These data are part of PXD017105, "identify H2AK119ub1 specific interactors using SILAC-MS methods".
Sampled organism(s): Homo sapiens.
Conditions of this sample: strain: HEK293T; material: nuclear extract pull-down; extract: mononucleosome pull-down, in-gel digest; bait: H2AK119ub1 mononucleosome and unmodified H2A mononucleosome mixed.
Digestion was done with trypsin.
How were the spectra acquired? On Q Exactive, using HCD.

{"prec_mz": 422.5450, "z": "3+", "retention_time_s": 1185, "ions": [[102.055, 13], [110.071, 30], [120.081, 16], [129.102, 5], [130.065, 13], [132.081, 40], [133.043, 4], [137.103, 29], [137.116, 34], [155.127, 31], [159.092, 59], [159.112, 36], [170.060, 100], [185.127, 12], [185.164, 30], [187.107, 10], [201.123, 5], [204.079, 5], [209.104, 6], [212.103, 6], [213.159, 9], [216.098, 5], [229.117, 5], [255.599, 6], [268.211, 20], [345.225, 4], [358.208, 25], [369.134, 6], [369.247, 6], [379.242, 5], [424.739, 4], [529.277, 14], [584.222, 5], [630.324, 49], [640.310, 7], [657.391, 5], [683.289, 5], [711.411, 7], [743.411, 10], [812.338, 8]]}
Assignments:
Imm-E	102.055
Imm-H	110.071
Imm-C(cam)	133.043
y1-H2O	137.116
y1	155.127
Imm-W	159.092
y2	268.211
internal C[+57.0215]AH	369.134
y3-H2O	379.242
y7 2+	424.739
y6	711.411
Ranking: {"WC[+57.0215]AHTNVELK[+8.0142]": 0.80}